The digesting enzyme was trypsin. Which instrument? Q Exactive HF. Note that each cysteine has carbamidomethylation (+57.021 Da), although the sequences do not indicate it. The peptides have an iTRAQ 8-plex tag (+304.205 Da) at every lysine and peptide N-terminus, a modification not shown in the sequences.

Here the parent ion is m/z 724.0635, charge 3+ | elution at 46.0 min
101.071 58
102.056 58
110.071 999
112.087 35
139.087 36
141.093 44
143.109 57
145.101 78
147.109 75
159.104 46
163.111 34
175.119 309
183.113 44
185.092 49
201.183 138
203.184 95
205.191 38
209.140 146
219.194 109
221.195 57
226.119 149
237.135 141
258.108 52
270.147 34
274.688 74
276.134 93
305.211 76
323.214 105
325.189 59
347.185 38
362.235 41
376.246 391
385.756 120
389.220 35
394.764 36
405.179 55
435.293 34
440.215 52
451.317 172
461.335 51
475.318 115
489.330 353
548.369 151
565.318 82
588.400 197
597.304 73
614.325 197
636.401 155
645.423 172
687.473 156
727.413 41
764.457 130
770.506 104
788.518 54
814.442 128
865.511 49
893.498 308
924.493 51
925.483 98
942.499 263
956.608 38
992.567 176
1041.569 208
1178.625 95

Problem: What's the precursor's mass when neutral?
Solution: Taking the proton mass 1.00728 off the m/z and then multiplying by 3 gives 2169.169 Da.

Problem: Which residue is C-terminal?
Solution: The residue is arginine (R).

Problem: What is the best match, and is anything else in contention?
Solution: {"AIFQEVHVQSLPQVDR": "99%"}

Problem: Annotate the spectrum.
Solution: y1+ at 175.119, y3+ at 389.220, y5+ at 614.325, y6+ at 727.413, y7+ at 814.442, y8+ at 942.499, y9+ at 1041.569, y10+ at 1178.625, b1+ at 376.246, b2+ at 489.330, b3+ at 636.401, b4+ at 764.457, b5+ at 893.498, b6+ at 992.567, b7++ at 565.318, y5-NH3+ at 597.304, y8-H2O+ at 924.493, y8-NH3+ at 925.483, a2+ at 461.335, a5+ at 865.511, int. VH-CO at 209.140, int. PQ at 226.119, int. VH at 237.135, int. QE at 258.108, int. FQ at 276.134, int. PQV at 325.189, int. FQE at 405.179, int. PQVD at 440.215, Imm-Q at 101.071, Imm-E at 102.056, Imm-H at 110.071, Imm-R-NH3 at 112.087, intact tag at 305.211